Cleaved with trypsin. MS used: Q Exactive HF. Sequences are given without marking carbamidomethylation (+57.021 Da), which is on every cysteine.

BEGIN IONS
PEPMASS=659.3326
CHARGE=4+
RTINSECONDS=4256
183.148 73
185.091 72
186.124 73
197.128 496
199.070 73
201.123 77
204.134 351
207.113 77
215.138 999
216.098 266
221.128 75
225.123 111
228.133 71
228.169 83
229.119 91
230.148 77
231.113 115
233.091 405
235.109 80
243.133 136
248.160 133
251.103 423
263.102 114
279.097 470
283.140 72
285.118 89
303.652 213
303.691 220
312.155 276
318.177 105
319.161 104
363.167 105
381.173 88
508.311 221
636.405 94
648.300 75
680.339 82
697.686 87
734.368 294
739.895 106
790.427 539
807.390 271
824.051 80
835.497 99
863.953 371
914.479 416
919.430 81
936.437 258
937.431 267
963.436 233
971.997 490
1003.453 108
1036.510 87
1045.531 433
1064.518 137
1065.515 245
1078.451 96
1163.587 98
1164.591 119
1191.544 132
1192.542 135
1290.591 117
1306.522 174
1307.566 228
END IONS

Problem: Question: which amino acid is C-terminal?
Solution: That is lysine (K).

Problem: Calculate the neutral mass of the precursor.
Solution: 2633.301 Da = 4 × (m/z − 1.00728).

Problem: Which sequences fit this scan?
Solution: ELSSQFDTFTTRQEEAQKFITK (99%)

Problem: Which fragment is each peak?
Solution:
mz,ion
215.138,a2
790.427,y13 2+
971.997,y16 2+
1045.531,y17 2+
914.479,y15 2+
863.953,y14 2+
312.155,b3-H2O
508.311,y4
243.133,b2
248.160,y2
225.123,b2-H2O
739.895,y12 2+
363.167,int(SQF)
835.497,y7
636.405,y5
1036.510,y17-H2O 2+
230.148,y2-H2O

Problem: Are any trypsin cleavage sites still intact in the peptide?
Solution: 2 found, after R12 and K18.

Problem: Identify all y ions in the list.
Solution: y2, y4, y5, y7, y12, y13, y14, y15, y16 and y17.

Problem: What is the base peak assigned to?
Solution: For m/z 215.138, the assignment is a2: the first 2 residues (EL), charge 1+, minus CO.